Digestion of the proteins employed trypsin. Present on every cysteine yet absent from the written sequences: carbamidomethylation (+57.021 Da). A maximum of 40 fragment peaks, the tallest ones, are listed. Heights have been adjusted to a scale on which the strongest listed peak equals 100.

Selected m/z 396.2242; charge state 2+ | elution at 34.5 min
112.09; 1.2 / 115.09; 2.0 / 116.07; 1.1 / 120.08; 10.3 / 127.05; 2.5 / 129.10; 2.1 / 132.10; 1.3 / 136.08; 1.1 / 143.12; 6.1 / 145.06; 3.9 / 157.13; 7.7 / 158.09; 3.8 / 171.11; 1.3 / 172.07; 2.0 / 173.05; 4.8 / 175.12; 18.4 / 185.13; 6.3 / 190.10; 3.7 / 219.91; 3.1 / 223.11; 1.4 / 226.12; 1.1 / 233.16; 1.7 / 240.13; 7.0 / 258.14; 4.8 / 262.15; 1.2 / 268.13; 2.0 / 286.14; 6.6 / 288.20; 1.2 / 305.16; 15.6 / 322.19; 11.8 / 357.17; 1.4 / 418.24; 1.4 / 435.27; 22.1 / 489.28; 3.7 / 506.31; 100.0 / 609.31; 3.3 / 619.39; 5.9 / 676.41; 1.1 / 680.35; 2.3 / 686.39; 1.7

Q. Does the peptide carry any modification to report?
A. Nope.

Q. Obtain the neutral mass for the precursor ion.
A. 790.434 Da, i.e. (m/z − 1.00728) × 2.

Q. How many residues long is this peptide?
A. 7 residues long.

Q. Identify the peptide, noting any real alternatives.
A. DGIAIFR, 0.99

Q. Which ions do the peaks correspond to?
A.
ion	m/z
y4	506.31
y3	435.27
y1	175.12
y2-NH3	305.16
y2	322.19
imm. F	120.08
internal IA-CO	157.13
b3	286.14
internal IA	185.13
internal GI-CO	143.12
y5	619.39
b2	173.05
a3	258.14
a2	145.06
y1-NH3	158.09
y4-NH3	489.28
b3-H2O	268.13
y3-NH3	418.24
b4	357.17
internal GI	171.11
imm. R-NH3	112.09
y6	676.41

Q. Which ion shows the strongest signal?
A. m/z 506.31 is y4: the last 4 residues (AIFR), charge 1+.

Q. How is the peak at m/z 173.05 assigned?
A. The ion at m/z 173.05 is b2, corresponding to the first 2 residues (DG), charge 1+.

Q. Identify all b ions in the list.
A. b2, b3 and b4.